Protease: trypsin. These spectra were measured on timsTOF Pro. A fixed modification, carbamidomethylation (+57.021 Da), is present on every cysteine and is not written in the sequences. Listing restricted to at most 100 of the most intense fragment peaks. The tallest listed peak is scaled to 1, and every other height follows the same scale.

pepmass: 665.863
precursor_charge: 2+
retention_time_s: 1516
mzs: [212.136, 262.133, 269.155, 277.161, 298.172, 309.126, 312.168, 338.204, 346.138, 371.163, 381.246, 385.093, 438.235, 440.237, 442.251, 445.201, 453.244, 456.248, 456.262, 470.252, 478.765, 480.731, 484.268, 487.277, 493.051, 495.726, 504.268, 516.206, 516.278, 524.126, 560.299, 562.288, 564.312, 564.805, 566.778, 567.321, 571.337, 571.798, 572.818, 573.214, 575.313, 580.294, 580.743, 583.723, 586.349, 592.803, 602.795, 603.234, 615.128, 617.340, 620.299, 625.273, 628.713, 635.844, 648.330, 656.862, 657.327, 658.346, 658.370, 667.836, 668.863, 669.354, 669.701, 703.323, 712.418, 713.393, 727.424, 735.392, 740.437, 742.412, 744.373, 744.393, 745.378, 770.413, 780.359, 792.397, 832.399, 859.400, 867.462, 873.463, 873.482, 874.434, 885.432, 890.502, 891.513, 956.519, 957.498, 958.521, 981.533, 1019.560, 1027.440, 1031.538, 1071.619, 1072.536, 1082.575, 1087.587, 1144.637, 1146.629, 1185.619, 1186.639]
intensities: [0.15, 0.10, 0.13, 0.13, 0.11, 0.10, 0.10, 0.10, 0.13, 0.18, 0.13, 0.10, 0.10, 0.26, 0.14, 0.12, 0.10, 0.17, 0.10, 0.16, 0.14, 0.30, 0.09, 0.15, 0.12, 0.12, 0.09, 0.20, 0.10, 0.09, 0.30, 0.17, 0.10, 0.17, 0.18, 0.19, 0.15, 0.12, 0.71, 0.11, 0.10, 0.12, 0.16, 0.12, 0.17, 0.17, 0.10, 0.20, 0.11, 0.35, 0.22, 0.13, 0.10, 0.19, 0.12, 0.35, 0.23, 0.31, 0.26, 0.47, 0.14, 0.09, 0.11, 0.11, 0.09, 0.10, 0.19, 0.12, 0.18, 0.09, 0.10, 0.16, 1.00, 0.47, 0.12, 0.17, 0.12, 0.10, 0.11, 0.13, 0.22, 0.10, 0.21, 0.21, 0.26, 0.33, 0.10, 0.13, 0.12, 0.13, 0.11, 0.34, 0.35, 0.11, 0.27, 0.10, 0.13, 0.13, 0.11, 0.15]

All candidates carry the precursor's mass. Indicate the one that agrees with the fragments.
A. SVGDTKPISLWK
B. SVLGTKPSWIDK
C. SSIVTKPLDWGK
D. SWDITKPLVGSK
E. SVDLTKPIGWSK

B fits best.

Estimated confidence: very high, 98%
Explained peaks: 648.330 (y5); 745.378 (y6); 873.482 (y7); 1031.538 (y9); 516.278 (y9++); 1144.637 (y10); 572.818 (y10++); 586.349 (b6); 956.519 (b9); 478.765 (b9++); 957.498 (y8-NH3); 564.312 (y10-NH3++); 470.252 (b9-NH3++); 656.862 (parent-H2O++)